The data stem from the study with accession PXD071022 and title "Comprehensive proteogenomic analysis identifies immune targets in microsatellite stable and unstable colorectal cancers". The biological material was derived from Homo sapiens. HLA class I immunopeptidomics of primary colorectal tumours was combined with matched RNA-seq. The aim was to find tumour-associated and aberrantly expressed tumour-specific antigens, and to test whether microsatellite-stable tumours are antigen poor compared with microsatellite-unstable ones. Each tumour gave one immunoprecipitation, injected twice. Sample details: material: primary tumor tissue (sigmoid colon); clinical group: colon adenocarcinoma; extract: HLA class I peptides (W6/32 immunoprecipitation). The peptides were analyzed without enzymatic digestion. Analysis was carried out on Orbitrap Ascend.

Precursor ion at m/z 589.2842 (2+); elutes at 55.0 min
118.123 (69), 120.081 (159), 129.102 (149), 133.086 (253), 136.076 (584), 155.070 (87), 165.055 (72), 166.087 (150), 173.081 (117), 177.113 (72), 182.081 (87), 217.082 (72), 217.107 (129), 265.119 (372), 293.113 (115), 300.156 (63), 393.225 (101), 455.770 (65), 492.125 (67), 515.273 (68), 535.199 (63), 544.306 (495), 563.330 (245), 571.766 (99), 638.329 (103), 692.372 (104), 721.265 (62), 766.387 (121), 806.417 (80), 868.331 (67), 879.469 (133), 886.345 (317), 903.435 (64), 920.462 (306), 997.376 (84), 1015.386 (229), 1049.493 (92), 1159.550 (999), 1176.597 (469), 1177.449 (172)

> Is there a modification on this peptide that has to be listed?
No, none.

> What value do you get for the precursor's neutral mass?
It comes to 1176.554 Da, via (m/z − 1.00728) × 2.

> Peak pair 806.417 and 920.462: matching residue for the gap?
gap=114.045; residue=asparagine (N); residue mass=114.043

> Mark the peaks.
- 166.087: y1 +F
- 393.225: y3 +RA
- 563.330: y5 +GL
- 692.372: y6 +E
- 806.417: y7 +N
- 920.462: y8 +N
- 1049.493: y9 +E
- 903.435: y8-NH3
- 120.081: immonium F

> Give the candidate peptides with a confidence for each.
QENNEGLRAF (0.99)
Apparently also in the isolation window: AEVLQSTQRF/2 at m/z 589.81, with b3 300.156, y5 638.329, y6 766.387, y7 879.469